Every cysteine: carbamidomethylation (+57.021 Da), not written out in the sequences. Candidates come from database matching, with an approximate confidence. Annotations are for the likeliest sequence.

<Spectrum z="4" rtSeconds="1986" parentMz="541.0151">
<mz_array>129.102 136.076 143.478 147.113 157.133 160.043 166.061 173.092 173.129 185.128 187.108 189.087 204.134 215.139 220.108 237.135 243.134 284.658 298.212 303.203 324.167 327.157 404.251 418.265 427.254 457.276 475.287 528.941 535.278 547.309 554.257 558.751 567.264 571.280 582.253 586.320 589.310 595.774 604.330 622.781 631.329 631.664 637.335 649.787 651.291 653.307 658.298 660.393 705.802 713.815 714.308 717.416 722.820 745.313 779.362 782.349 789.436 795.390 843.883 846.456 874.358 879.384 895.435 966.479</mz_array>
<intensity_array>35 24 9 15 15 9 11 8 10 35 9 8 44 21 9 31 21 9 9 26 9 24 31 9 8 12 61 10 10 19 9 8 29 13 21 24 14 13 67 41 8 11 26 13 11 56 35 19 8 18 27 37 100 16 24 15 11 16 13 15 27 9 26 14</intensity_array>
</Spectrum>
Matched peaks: none
Candidate: unassigned
Precursor neutral mass: 2160.031 Da

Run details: The origin of the sample is Caenorhabditis elegans. The sample: treatment: BS3 cross-linking; dose: 0.5 mM BS3; extract: in-gel trypsin digest of cross-linked bands. Protease used: trypsin. Acquisition instrument: Orbitrap Ascend.